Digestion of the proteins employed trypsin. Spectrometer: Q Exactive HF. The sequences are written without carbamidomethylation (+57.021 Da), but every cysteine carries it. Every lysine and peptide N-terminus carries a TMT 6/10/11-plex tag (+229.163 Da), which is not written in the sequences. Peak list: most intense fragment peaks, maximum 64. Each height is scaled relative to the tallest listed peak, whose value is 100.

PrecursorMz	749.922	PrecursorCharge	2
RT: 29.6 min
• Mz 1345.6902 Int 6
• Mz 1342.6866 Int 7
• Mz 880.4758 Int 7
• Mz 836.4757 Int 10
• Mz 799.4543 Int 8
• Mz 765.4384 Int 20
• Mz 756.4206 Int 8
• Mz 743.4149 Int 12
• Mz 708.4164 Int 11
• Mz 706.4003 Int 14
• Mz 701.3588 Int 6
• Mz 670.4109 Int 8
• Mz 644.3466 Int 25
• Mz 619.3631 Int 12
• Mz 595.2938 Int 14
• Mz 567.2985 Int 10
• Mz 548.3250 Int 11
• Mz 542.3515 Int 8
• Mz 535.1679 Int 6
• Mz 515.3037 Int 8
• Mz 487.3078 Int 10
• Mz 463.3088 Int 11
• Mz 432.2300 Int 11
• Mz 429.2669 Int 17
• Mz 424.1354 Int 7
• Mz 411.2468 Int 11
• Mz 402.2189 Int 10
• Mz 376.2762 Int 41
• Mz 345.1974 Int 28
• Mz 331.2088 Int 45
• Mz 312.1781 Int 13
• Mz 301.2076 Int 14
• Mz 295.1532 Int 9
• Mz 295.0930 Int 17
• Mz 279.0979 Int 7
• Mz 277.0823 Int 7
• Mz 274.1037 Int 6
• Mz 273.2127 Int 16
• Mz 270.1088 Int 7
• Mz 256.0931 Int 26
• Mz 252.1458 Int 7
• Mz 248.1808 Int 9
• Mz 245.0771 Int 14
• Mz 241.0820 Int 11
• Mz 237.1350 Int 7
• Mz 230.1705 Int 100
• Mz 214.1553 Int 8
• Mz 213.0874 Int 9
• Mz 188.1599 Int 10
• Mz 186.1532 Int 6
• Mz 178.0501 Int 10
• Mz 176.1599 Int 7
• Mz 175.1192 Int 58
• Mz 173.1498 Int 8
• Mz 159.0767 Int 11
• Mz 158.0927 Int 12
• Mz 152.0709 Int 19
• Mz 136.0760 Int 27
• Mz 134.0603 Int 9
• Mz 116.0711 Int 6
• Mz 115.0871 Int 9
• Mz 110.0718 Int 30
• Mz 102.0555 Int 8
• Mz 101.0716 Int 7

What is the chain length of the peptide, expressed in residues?
It contains 10 residues.

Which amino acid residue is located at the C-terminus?
K = lysine.

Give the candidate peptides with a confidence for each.
1. DGIEVHAGDK	confident, 99%

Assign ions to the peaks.
- 376.2762: y1 +K
- 548.3250: y3 +GD
- 619.3631: y4 +A
- 756.4206: y5 +H
- 345.1974: b1 +D
- 402.2189: b2 +G
- 515.3037: b3 +I
- 644.3466: b4 +E
- 743.4149: b5 +V
- 880.4758: b6 +H
- 487.3078: a3
- 102.0555: immonium E
- 110.0718: immonium H
- 230.1705: cleaved tag